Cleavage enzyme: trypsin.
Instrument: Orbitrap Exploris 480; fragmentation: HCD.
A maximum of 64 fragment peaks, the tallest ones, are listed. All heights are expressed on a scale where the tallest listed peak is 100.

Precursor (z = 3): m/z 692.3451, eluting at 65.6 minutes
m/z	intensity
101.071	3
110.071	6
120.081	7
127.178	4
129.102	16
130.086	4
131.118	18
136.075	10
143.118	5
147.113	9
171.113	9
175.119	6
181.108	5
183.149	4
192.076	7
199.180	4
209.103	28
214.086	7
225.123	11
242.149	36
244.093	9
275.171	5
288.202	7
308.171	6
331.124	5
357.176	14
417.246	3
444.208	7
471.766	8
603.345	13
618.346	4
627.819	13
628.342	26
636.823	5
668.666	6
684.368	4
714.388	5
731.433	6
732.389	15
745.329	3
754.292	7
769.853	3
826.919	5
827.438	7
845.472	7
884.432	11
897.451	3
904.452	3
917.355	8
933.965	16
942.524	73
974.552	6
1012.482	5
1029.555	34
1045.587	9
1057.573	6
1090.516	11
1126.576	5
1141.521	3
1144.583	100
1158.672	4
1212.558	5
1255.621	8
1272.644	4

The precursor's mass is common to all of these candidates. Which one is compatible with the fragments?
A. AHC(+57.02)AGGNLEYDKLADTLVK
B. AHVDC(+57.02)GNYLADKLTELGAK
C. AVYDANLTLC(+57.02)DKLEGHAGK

B, peptide AHVDC(+57.02)GNYLADKLTELGAK. b and y ion matches: 3 for A, 14 for B and 3 for C.

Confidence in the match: 99%
Explained peaks:
ion	m/z
internal LGA	242.15
b2	209.10
y17++	933.97
y1-H2O	129.10
y16++	884.43
Imm-Y	136.08
y10	1045.59
y1	147.11
b8	917.36
b7	754.29
y18+++	668.67
y7	731.43
Imm-H	110.07
b3	308.17
y9	974.55
a2	181.11
y15++	826.92
y3	275.17
y6	618.35
y11	1158.67
y1-NH3	130.09